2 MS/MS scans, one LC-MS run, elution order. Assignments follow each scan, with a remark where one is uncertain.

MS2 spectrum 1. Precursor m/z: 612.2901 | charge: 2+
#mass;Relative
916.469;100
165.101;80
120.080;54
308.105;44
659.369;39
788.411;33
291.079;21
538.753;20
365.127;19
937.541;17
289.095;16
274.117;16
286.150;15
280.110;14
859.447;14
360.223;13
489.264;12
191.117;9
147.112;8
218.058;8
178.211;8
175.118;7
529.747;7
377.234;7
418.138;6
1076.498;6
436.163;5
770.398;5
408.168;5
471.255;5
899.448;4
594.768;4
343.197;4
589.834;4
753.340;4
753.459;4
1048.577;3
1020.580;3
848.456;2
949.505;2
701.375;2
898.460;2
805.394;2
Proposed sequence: unidentified

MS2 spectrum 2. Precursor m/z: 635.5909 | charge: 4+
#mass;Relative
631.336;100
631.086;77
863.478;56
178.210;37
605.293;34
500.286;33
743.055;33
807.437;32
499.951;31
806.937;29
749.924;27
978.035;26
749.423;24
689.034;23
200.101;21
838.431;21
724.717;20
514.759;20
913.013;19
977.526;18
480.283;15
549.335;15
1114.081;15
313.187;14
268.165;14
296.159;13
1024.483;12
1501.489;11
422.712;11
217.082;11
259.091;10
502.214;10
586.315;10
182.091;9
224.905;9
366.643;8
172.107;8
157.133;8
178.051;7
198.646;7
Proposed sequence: QAIGSEEVIDVRPADLLKPE[+14.0157]M[+15.9949]AK, 0.35
Peak assignments: y5 = 605.293 | y8++ = 480.283 | y13++ = 749.423 | y13+++ = 499.951 | y14++ = 806.937 | y15++ = 863.478 | y16++ = 913.013 | y17++ = 977.526 | y20++ = 1114.081 | y20+++ = 743.055 | b2 = 200.101 | b3 = 313.187 | b2-H2O = 182.091 | b3-NH3 = 296.159 | b10-H2O = 1024.483 | b16-H2O++ = 838.431 | a2 = 172.107 | prec-H2O++++ = 631.086 | prec-NH3++++ = 631.336 | SE internal = 217.082 | EE internal = 259.091 | y13+++ 13C = 500.286 | y13++ 13C = 749.924 | y14++ 13C = 807.437 | y17++ 13C = 978.035

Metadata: Protease for the digest: trypsin. MS/MS on Orbitrap Fusion Lumos, fragmentation by HCD.